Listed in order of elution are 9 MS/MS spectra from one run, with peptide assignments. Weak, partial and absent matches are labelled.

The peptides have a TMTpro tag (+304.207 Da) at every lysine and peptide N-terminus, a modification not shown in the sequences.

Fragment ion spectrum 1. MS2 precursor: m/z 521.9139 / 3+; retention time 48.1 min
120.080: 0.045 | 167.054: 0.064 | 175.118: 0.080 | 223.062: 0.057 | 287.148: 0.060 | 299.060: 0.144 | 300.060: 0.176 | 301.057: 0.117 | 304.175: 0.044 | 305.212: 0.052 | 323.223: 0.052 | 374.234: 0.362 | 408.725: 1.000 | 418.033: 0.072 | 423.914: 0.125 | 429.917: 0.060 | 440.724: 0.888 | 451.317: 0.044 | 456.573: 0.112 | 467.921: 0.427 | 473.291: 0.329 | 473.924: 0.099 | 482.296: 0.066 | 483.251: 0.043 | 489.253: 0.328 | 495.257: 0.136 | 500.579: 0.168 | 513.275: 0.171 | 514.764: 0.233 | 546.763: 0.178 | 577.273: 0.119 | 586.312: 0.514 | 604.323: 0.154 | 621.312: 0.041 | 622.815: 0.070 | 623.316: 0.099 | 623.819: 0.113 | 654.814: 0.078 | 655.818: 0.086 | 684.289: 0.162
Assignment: S[+79.9663]PDFRPSM[+15.9949]AR
P(correct): 50%
Runners-up: nothing close
Marked peaks: y7-CH4SO²⁺ at 408.725 | y7²⁺ at 440.724 | b3-H3PO4 at 586.312 | parent-H3PO4³⁺ at 489.253 | y9-CH4SO²⁺ at 514.764 | y9²⁺ at 546.763 | y5-CH4SO at 513.275 | parent-CH4SO³⁺ at 500.579 | b3 at 684.289 | y5 at 577.273 | y1 at 175.118 | whole tag at 305.212 | F immonium at 120.080

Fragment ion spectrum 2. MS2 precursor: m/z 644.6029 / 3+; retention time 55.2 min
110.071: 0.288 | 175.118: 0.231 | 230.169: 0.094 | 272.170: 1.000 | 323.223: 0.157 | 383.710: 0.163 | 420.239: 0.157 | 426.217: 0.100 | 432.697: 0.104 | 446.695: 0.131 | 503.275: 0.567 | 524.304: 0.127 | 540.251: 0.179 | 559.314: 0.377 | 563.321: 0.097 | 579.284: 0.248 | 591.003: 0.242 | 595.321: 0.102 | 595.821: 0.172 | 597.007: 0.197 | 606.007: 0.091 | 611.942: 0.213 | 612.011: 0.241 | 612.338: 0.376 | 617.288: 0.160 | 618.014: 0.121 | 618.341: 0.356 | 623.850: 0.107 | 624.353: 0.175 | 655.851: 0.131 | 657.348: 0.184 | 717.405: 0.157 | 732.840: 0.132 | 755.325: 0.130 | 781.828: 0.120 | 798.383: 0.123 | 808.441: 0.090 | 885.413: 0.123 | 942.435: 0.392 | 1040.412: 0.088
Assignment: DT[+79.9663]PGHGSGWAET[+79.9663]PR
P(correct): 99%
Runners-up: nothing close
PTMs: phosphorylation on T2 and phosphorylation on T12
Calculated monoisotopic mass: 1930.7937 Da
Error: -3.5 ppm
Matched intensity: 51%
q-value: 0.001
Marked peaks: y2 at 272.170 | b2-H3PO4 at 503.275 | y9-H3PO4 at 942.435 | H immonium at 110.071 | y1 at 175.118 | parent-H3PO4³⁺ at 611.942 | b4-H3PO4 at 657.348 | y10-H3PO4²⁺ at 540.251 | y12-H3PO4²⁺ at 617.288 | b1 at 420.239 | b5²⁺ at 446.695 | b4 at 755.325 | y7-H3PO4 at 798.383 | y8-H3PO4 at 885.413 | b12-H3PO4²⁺ at 781.828 | b6-H3PO4²⁺ at 426.217 | y9 at 1040.412

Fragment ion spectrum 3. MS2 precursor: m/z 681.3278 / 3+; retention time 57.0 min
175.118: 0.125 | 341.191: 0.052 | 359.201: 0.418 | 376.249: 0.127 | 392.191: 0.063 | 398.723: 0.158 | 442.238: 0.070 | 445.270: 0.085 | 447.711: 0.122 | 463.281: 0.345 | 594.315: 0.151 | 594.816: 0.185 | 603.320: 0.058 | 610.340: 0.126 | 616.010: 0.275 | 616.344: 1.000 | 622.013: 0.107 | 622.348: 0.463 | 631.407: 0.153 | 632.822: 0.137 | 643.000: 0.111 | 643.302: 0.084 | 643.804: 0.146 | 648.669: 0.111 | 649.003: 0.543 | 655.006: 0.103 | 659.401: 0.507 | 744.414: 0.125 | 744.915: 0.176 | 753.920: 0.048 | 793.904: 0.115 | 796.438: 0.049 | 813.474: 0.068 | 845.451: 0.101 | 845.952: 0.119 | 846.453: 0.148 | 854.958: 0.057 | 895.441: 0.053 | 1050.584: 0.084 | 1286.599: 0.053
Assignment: ASPVPGPGT[+79.9663]PTRT[+79.9663]PSR
P(correct): 95%
Runners-up: nothing close
PTMs: phosphorylation on T9 and phosphorylation on T13
Calculated monoisotopic mass: 2040.9720 Da
Error: -5.1 ppm
Matched intensity: 36%
Marked peaks: b4 at 659.401 | y3 at 359.201 | b2 at 463.281 | y7-H3PO4²⁺ at 398.723 | a4 at 631.407 | b1 at 376.249 | y1 at 175.118 | y7²⁺ at 447.711 | parent-H3PO4³⁺ at 648.669 | b2-H2O at 445.270 | b9-H3PO4 at 1050.584 | y12-H3PO4²⁺ at 643.302 | y4-H3PO4 at 442.238 | b6 at 813.474 | y3-H2O at 341.191 | y7-H3PO4 at 796.438

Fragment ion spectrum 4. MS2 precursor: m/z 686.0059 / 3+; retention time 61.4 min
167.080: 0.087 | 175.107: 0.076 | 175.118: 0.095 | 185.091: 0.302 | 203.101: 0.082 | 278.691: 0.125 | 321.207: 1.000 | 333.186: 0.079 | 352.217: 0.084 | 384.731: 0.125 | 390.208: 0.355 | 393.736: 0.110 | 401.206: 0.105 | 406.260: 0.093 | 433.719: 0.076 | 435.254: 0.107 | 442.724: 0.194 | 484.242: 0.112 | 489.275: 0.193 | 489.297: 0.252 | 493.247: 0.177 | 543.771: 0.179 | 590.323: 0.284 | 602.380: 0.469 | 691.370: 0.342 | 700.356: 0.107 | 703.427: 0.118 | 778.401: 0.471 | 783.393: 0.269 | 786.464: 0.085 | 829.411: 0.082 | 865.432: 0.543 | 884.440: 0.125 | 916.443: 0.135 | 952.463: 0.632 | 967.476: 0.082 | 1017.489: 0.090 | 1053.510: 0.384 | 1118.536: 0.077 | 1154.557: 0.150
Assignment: TT[+79.9663]ITTTTSSSTTVGSAR
P(correct): 95%
Runners-up: T[+79.9663]TITTTTSSSTTVGSAR, probability 5%
PTMs: phosphorylation on T2
Calculated monoisotopic mass: 2055.0057 Da
Error: -4.8 ppm
Matched intensity: 64%
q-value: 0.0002
Marked peaks (top candidate): y10 at 952.463 | y9 at 865.432 | y8 at 778.401 | b3-H3PO4 at 602.380 | y11 at 1053.510 | y4 at 390.208 | y7 at 691.370 | internal-TT-H2O at 185.091 | y6 at 590.323 | b4-H2O at 783.393 | b2-H3PO4 at 489.297 | y5 at 489.275 | y12 at 1154.557 | b5-H2O at 884.440 | b4-H3PO4 at 703.427 | b3 at 700.356 | y1 at 175.118 | b1 at 406.260 | internal-TT at 203.101 | y3 at 333.186 | internal-TT-CO at 175.107

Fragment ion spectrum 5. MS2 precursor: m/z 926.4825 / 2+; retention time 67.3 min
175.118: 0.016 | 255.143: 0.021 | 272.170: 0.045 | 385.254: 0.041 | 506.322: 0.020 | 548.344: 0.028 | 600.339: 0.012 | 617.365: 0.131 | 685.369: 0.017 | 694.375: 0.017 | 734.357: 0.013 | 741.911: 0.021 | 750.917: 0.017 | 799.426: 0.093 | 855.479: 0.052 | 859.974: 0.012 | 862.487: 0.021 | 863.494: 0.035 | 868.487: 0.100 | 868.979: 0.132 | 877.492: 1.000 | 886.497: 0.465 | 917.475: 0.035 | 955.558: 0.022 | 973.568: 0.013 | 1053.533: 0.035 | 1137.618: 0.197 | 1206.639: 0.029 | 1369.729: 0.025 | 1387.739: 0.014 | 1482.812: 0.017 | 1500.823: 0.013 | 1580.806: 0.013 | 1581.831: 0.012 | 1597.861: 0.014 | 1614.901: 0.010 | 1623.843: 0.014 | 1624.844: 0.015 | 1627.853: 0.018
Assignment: SRS[+79.9663]PLQPTSEIPR
P(correct): 99%
Runners-up: nothing close
PTMs: phosphorylation on S3
Calculated monoisotopic mass: 1850.9576 Da
Error: -3.9 ppm
Matched intensity: 64%
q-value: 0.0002
Marked peaks: parent-H3PO4²⁺ at 877.492 | y10 at 1137.618 | b3-H3PO4 at 617.365 | y7 at 799.426 | y2 at 272.170 | y3 at 385.254 | b6 at 1053.533 | parent-H2O²⁺ at 917.475 | y11-H3PO4 at 1206.639 | b2 at 548.344 | b10-H3PO4 at 1369.729 | b6-H3PO4 at 955.558 | b11-H3PO4²⁺ at 741.911 | y2-NH3 at 255.143 | b10-H3PO4²⁺ at 685.369 | b11-H3PO4 at 1482.812 | y1 at 175.118 | b10²⁺ at 734.357

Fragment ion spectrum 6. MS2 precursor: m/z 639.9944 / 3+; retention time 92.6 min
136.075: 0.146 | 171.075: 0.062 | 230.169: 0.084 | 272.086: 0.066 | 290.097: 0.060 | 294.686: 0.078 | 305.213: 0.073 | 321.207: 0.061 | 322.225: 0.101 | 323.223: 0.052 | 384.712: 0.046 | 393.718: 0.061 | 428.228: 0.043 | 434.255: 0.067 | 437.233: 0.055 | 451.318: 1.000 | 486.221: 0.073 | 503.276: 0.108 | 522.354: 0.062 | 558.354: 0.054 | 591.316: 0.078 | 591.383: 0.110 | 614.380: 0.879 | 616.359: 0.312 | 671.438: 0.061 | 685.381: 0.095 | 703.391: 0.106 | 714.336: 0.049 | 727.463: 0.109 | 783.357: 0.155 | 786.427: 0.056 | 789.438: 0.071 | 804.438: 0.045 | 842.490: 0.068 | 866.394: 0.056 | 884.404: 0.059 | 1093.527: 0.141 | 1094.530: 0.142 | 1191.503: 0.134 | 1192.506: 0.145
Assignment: ES[+79.9663]LSTSSDLYK
P(correct): 99%
Runners-up: nothing close
PTMs: phosphorylation on S2
Calculated monoisotopic mass: 1916.9629 Da
Error: -0.8 ppm
Matched intensity: 74%
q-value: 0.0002
Marked peaks: y1 at 451.318 | y2 at 614.380 | b3-H3PO4 at 616.359 | b4-H2O at 783.357 | Y immonium at 136.075 | b8 isotope at 1192.506 | b8-H3PO4 isotope at 1094.530 | b8-H3PO4 at 1093.527 | b8 at 1191.503 | y3 at 727.463 | b2-H3PO4 at 503.276 | b4-H3PO4 at 703.391 | whole tag at 305.213 | y4 at 842.490 | b1 at 434.255 | internal-SSD-H2O at 272.086 | internal-SSD at 290.097 | b5-H2O at 884.404 | b3 at 714.336 | b5-H3PO4 at 804.438

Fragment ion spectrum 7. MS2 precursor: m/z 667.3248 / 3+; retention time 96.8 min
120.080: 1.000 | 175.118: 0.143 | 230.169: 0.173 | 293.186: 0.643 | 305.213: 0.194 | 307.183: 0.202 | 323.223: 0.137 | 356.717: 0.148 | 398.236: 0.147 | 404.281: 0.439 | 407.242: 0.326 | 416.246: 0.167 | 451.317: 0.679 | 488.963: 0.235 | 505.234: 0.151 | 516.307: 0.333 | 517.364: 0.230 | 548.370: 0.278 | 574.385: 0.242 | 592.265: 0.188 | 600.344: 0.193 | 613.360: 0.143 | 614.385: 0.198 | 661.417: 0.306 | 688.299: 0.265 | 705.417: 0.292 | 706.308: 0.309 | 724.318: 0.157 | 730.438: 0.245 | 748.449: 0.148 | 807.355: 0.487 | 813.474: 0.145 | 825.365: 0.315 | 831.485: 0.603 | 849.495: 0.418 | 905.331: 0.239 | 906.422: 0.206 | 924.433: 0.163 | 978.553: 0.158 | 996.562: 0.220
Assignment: VLGSSTFVTNSSSSS[+79.9663]R
P(correct): 30%
Runners-up: VLGSSTFVTNSSS[+79.9663]SSR, probability 25%; VLGSSTFVTNSSSS[+79.9663]SR, probability 25%; VLGSSTFVTNSS[+79.9663]SSSR, probability 15%
Marked peaks (top candidate): F immonium at 120.080 | b6-H2O at 831.485 | y8-H3PO4 at 807.355 | b1 at 404.281 | b6 at 849.495 | y7-H3PO4 at 706.308 | b4 at 661.417 | b5-H2O at 730.438 | b3 at 574.385 | y8 at 905.331 | b2 at 517.364 | b7 at 996.562 | y9-H3PO4 at 906.422 | whole tag at 305.213 | y6-H3PO4 at 592.265 | b7-H2O at 978.553 | y5-H3PO4 at 505.234 | b5 at 748.449 | y1 at 175.118

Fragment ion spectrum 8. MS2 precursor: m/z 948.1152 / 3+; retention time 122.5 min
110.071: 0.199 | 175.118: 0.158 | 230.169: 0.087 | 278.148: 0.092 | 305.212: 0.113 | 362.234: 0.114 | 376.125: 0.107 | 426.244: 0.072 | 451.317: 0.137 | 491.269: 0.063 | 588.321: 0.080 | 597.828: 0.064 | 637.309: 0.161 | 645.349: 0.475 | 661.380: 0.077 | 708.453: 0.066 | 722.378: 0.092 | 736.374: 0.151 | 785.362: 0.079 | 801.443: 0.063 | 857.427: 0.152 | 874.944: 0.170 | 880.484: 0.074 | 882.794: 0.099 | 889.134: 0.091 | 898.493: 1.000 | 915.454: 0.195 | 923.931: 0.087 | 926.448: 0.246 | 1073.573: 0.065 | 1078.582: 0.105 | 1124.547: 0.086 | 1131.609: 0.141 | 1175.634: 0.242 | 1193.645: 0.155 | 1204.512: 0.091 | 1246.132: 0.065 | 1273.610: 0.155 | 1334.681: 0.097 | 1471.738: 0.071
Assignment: GPGEPDS[+79.9663]PTPLHPPT[+79.9663]PPILSTDR
P(correct): 90%
Runners-up: GPGEPDSPT[+79.9663]PLHPPT[+79.9663]PPILSTDR, probability 5%
PTMs: phosphorylation on S7 and phosphorylation on T15
Calculated monoisotopic mass: 2841.3312 Da
Error: -2.6 ppm
Matched intensity: 75%
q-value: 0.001
Marked peaks (top candidate): y8 at 898.493 | b4 at 645.349 | b7-H3PO4 at 926.448 | y11-H3PO4 at 1175.634 | H immonium at 110.071 | parent-H3PO4³⁺ at 915.454 | y11²⁺ at 637.309 | y1 at 175.118 | y11 at 1273.610 | b6 at 857.427 | b12-H3PO4²⁺ at 736.374 | b1 at 362.234 | whole tag at 305.212 | internal-PPT[+79.9663] at 376.125 | y10-H3PO4 at 1078.582 | b11-H3PO4 at 1334.681 | b9-H2O at 1204.512 | b15-H3PO4²⁺ at 923.931 | b9-H3PO4 at 1124.547 | y11-H3PO4²⁺ at 588.321 | b12²⁺ at 785.362 | y8-H2O at 880.484 | b12-H3PO4 at 1471.738 | y7 at 801.443 | y9-H3PO4²⁺ at 491.269

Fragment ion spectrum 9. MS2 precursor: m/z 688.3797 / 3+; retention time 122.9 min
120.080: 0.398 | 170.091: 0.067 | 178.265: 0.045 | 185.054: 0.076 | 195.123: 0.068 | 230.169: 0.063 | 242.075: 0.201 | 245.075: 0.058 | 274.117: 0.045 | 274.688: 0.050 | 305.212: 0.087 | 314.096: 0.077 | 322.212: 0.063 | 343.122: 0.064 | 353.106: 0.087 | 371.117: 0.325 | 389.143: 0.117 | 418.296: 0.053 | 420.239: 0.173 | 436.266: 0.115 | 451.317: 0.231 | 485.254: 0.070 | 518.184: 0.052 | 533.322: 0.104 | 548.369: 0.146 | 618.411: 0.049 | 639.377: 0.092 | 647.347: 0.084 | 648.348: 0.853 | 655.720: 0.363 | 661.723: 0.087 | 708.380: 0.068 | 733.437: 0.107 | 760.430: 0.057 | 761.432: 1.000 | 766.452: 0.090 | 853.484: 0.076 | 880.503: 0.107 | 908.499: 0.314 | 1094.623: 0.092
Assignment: RLS[+79.9663]LDIQSPPNIGLR
P(correct): 50%
Runners-up: nothing close
Marked peaks: parent-H3PO4³⁺ at 655.720 | b5-H3PO4²⁺ at 436.266 | y10 at 1094.623 | y7 at 766.452 | whole tag at 305.212 | y8 at 853.484 | b5²⁺ at 485.254 | b3-H3PO4²⁺ at 322.212

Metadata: Sample details: fraction: 5. Protease for the digest: trypsin. Fragmented using HCD.